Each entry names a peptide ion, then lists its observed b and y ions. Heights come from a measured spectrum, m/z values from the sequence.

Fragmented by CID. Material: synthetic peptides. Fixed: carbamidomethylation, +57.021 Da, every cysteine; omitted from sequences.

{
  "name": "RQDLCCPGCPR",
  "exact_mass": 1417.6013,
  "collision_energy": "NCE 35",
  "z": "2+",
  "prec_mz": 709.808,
  "x": [272.172, 285.167, 400.194, 489.224, 494.210, 513.278, 586.277, 622.752, 631.757, 673.309, 746.307, 833.339, 906.338, 987.414, 1019.422, 1134.449, 1147.444, 1244.497, 1262.507],
  "rel": [6, 6, 57, 4, 2, 6, 25, 4, 2, 11, 9, 25, 11, 8, 100, 17, 26, 4, 21],
  "ion": ["y2", "b2", "b3", "y4", "b8(2+)", "b4", "y5", "b10(2+)", "y10(2+)", "b5", "y6", "b6", "y7", "b8", "y8", "y9", "b9", "b10", "y10"]
}

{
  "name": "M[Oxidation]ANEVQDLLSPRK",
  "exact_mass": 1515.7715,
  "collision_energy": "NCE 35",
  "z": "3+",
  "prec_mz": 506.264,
  "x": [219.080, 244.153, 357.237, 400.267, 414.751, 462.165, 478.780, 487.299, 528.314, 561.234, 592.835, 600.383, 649.857, 685.375, 804.319],
  "rel": [7, 5, 10, 7, 10, 2, 36, 19, 14, 2, 26, 12, 100, 31, 7],
  "ion": ["b2", "y4(2+)", "y6(2+)", "y3", "y7(2+)", "b4", "y8(2+)", "y4", "y9(2+)", "b5", "y10(2+)", "y5", "y11(2+)", "y12(2+)", "b7"]
}

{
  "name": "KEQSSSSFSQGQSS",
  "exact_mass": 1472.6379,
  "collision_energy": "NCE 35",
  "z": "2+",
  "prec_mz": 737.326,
  "x": [258.145, 321.140, 378.162, 386.203, 473.235, 484.720, 506.221, 548.749, 560.267, 577.260, 593.253, 641.289, 647.299, 684.805, 827.353, 881.400, 914.385, 968.432, 1001.417, 1088.449, 1096.491, 1153.512, 1216.508, 1281.571],
  "rel": [5, 4, 6, 6, 7, 2, 12, 5, 21, 4, 46, 74, 20, 100, 15, 65, 20, 25, 11, 12, 41, 11, 4, 10],
  "ion": ["b2", "y3", "y4", "b3", "b4", "b9(2+)", "y5", "b10(2+)", "b5", "b11(2+)", "y6", "b12(2+)", "b6", "b13(2+)", "y8", "b8", "y9", "b9", "y10", "y11", "b10", "b11", "y12", "b12"]
}

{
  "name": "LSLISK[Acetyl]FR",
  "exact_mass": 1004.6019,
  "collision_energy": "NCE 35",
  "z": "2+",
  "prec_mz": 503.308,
  "x": [175.119, 201.123, 314.207, 322.187, 403.250, 427.292, 446.766, 492.293, 514.324, 579.325, 684.429, 692.409, 805.493, 831.497, 892.525],
  "rel": [2, 8, 18, 14, 16, 25, 3, 13, 2, 100, 5, 72, 24, 2, 8],
  "ion": ["y1", "b2", "b3", "y2", "y6(2+)", "b4", "y7(2+)", "y3", "b5", "y4", "b6", "y5", "y6", "b7", "y7"]
}

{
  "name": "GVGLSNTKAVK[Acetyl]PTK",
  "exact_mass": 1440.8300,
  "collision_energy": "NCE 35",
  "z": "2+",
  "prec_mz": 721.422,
  "x": [214.119, 248.160, 327.203, 345.213, 414.235, 414.732, 514.809, 515.319, 528.278, 549.319, 558.325, 597.846, 614.387, 629.325, 643.377, 648.370, 685.424, 692.912, 757.420, 813.519, 828.457, 914.567, 927.526, 1028.610, 1097.631, 1115.642, 1285.747, 1295.732],
  "rel": [3, 4, 11, 57, 3, 1, 2, 40, 2, 5, 21, 1, 24, 4, 52, 2, 37, 4, 5, 24, 10, 20, 35, 20, 100, 47, 6, 7],
  "ion": ["b3", "y2", "b4", "y3", "b5", "b9(2+)", "y9(2+)", "y4", "b6", "b11(2+)", "y10(2+)", "b12(2+)", "y5", "b7", "y12(2+)", "b13(2+)", "y6", "y13(2+)", "b8", "y7", "b9", "y8", "b10", "y9", "b11", "y10", "y12", "b13"]
}

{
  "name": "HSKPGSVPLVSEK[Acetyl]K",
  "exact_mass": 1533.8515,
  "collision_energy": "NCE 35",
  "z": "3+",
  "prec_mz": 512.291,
  "x": [225.098, 316.684, 317.218, 347.188, 395.714, 421.753, 446.261, 452.256, 471.287, 501.790, 507.267, 533.293, 545.306, 591.840, 594.299, 609.828, 632.361, 655.888, 693.368, 694.880, 699.404, 745.445, 842.498],
  "rel": [2, 1, 14, 12, 2, 100, 2, 9, 2, 10, 3, 18, 1, 1, 1, 11, 25, 2, 35, 11, 9, 8, 37],
  "ion": ["b2", "y5(2+)", "y2", "b7(2+)", "b8(2+)", "y7(2+)", "y3", "b9(2+)", "y8(2+)", "b10(2+)", "b5", "y4", "b11(2+)", "y11(2+)", "b6", "b12(2+)", "y5", "y12(2+)", "b7", "b13(2+)", "y13(2+)", "y6", "y7"]
}